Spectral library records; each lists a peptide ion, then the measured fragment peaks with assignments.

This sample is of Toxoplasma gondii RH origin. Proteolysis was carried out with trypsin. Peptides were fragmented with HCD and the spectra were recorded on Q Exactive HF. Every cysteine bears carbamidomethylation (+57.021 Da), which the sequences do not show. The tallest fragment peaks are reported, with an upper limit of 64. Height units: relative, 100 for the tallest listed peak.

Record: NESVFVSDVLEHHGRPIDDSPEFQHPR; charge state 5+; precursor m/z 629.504
216.098 60 a2+
219.149 95 int. VF-CO
226.082 32 b2-H2O+
227.065 12 b2-NH3+
240.098 30
244.093 73 b2+
247.146 26 int. VF
268.092 21
272.172 39 y2+
297.156 13
298.139 15
302.135 20 int. VSD
313.113 39 b3-H2O+
331.125 15 b3+
397.135 17
409.230 24 y3+
428.250 27
455.732 13 y7++
537.296 28 y4+
546.771 17
570.256 13
576.834 12
585.834 18
596.626 21 y15+++
612.282 12
614.343 15
615.354 20
618.301 12
642.646 16
678.835 12 b12++
679.328 17
684.362 31 y5+
685.355 12
723.025 13 y18+++
723.364 29 y18+++ M+1
730.377 13
736.353 23
744.652 13
756.044 12 y19+++
756.374 41
772.341 15
794.381 14 y20+++
813.410 15 y6+
823.395 100 y21+++
825.902 32 y14++
829.409 12
856.420 41 y22+++
894.432 59 y15++
904.483 14
905.455 39
905.772 44
910.471 25
911.459 16
927.512 14
944.436 20
962.966 37 y16++
997.481 37 y8+
1027.484 30 y17++
1073.445 20
1073.614 27
1084.027 12 y18++
1084.523 21 y18++ M+1
1112.512 19 y9+
1234.588 16 y21++
Match confidence: confident

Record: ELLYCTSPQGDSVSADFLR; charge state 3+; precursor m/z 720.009
155.071 19
171.720 10
175.119 21 y1+
187.145 14
197.129 13
212.561 10
215.140 39 a2+
225.125 11 b2-H2O+
226.119 20 int. PQ
243.134 34 b2+
249.161 11
277.158 10
302.534 16
338.210 10 b3-H2O+
355.804 9
356.221 16 b3+
398.170 20 int. PQGD
435.273 34 y3+
481.391 9
514.904 9
535.641 11
542.072 9
550.298 24 y4+
621.342 17 y5+
646.823 12
708.371 100 y6+
744.931 18
807.437 20 y7+
885.688 10
894.466 24 y8+
1066.518 20 y10+
1227.682 10
1351.146 12
1895.701 11
Match confidence: confident

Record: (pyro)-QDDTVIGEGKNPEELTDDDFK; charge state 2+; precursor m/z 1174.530
186.124 36 int. GK
294.181 67 y2+
320.734 17
409.215 22 y3+
425.132 63 b4-H2O+
443.141 100 b4+
496.210 26
514.218 22 a5+
524.196 88 b5-H2O+
542.209 75 b5+
655.295 24 b6+
740.312 38 y6+
745.132 32
745.264 18
853.396 41 y7+
891.406 18
891.989 19
982.439 30 y8+
1123.490 18 b11-NH3+
1140.511 33 b11+
1208.525 97 y10+
1209.551 43
1322.565 48 y11+
1507.671 24 y13+
1508.699 25
1693.743 66 y15+
1699.692 20
1806.826 18 y16+
Match confidence: confident

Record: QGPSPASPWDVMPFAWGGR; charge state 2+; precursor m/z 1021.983
157.096 9
169.097 8 int. PA
175.118 8 y1+
217.469 5
220.174 21
220.201 100
228.135 9
238.118 17 int. SPA-H2O
256.129 22 int. SPA
289.162 18 y3+
325.150 11
335.135 22
353.145 21 b4-NH3+
399.165 14 int. PWD
404.191 10
432.188 21
450.198 17 b5-NH3+
464.401 6
475.243 19 y4+
498.231 10 int. PWDV
521.237 16 b6-NH3+
546.277 8 y5+
590.254 10
608.269 11 b7-NH3+
654.297 7
790.397 70 y7+
921.445 30 y8+
1135.523 15 y10+
1321.637 9 y11+
1418.669 77 y12+
1438.656 7
1505.690 18 y13+
Match confidence: confident